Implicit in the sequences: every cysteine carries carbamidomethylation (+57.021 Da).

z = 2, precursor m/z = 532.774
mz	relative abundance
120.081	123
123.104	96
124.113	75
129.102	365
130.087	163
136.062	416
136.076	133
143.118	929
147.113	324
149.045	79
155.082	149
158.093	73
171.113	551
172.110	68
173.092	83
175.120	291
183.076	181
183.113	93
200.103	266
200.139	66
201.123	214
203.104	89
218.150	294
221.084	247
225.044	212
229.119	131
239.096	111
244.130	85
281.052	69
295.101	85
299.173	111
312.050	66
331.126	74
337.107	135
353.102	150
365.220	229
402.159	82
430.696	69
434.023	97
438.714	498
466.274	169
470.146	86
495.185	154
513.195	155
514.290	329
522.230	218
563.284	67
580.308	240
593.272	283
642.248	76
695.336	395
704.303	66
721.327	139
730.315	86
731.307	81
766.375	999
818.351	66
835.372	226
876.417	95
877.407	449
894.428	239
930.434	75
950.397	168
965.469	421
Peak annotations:
m/z 766.375: y7
m/z 143.118: a2
m/z 171.113: b2
m/z 438.714: y8-H2O++
m/z 877.407: y8-NH3
m/z 965.469: y9
m/z 695.336: y6
m/z 129.102: y1-H2O
m/z 147.113: y1
m/z 218.150: y2
m/z 200.103: AQ internal
m/z 580.308: y5
m/z 894.428: y8
m/z 365.220: y3
m/z 201.123: y2-NH3
m/z 466.274: y4
m/z 130.087: y1-NH3
m/z 120.081: immonium F
m/z 299.173: b3
m/z 876.417: y8-H2O
m/z 402.159: ADNT internal
m/z 331.126: DNT internal
m/z 172.110: AQ-CO internal
m/z 563.284: y5-NH3
m/z 200.139: y2-H2O
Top hit: VAQADNTFAK [99%]
Monoisotopic mass: 1063.5298 Da; Explained intensity: 58%; Backbone bonds with an ion: 9 of 9; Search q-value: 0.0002; Protein match: Taurine-binding periplasmic protein (tauA, Q47537); Taxon: Escherichia coli; Residues whose order the peaks leave open: none

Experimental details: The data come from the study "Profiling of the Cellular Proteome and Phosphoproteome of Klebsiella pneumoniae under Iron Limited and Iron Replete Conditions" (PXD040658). Organism: Escherichia coli. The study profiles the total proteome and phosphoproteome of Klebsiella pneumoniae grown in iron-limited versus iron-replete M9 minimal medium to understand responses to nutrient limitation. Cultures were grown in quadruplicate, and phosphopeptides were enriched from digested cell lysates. Conditions of this sample: strain: ATCC 700721; material: cells; treatment: iron replete (10 µM FeSO4); medium: M9 minimal medium; extract: phosphopeptide enrichment (TiO2). Proteins were digested with trypsin. The instrument was Orbitrap Exploris 240, and the fragmentation method was HCD.